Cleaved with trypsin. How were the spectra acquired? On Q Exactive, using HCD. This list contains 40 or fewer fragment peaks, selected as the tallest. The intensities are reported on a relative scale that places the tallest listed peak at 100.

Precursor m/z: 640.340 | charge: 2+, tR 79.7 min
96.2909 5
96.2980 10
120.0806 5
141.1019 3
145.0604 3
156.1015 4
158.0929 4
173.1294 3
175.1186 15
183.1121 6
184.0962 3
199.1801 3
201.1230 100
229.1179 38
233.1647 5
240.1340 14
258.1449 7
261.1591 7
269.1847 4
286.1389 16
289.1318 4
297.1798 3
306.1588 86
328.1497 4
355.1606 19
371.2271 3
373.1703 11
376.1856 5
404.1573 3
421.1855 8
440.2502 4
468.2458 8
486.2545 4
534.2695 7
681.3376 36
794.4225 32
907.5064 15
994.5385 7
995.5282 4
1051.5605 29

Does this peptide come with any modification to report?
Nope.

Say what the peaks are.
175.1186,y1 +R
306.1588,y2 +M
421.1855,y3 +D
534.2695,y4 +I
681.3376,y5 +F
794.4225,y6 +I
907.5064,y7 +L
994.5385,y8 +S
1051.5605,y9 +G
229.1179,b2 +DL
286.1389,b3 +G
373.1703,b4 +S
486.2545,b5 +L
158.0929,y1-NH3
289.1318,y2-NH3
404.1573,y3-NH3
355.1606,b4-H2O
468.2458,b5-H2O
201.1230,a2
258.1449,a3
145.0604,internal-GS
233.1647,internal-IF-CO
261.1591,internal-IF
371.2271,internal-LGSL
376.1856,internal-FID
120.0806,immonium F

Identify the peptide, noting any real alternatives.
DLGSLIFIDMR
Estimated probability: 0.99

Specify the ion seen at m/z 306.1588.
m/z 306.1588: y2, the last 2 residues (MR), charge 1+.

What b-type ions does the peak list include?
b2, b3, b4 and b5.